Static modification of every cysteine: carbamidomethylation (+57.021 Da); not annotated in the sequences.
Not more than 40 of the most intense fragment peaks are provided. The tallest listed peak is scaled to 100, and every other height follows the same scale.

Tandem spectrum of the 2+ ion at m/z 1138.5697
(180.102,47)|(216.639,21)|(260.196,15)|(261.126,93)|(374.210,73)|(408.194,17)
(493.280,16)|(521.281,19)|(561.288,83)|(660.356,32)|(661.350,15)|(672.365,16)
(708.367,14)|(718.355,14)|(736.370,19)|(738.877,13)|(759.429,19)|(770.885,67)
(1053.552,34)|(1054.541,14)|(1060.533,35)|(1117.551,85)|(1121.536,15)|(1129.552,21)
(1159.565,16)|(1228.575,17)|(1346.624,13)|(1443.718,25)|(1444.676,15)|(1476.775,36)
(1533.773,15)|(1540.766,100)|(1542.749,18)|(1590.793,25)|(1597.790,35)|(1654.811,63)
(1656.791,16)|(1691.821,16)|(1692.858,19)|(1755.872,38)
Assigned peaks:
y2 260.196
b2 261.126
b3 374.210
internal-M[Oxidation]LF 408.194
a4 493.280
b4 521.281
y5 561.288
y6 660.356
b7-H2O 718.355
b7 736.370
y7 759.429
y15²⁺ 770.885
y11-CH4SO 1053.552
y10 1060.533
y11 1117.551
p-H2O²⁺ 1129.552
b11 1159.565
y12-NH3 1228.575
y14 1443.718
y15-CH4SO 1476.775
y15 1540.766
y16 1597.790
y17 1654.811
y18 1755.872
Top candidate: IM[Oxidation]LFTGGPPTQGPGM[Oxidation]VVGDELK
Probability: 99%
Runners-up: none
Theoretical neutral mass: 2275.1228 Da | Precursor error: +0.9 ppm | Matched intensity: 77% | Organism: Mus musculus | Neutral mass: 2275.125 Da | Order not shown by the fragments: I1-M2, P9-Q11, P13-M15, G18-E20, L21-K22

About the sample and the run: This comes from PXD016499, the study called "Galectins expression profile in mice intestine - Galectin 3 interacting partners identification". The biological material was derived from Mus musculus. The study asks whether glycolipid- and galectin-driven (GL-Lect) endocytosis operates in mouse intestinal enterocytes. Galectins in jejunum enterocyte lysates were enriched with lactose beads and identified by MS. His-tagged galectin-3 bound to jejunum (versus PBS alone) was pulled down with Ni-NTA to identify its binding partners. The sample: strain: C57BL/6; material: jejunum enterocytes. Proteins were digested with trypsin. Note that fragmentation was by HCD.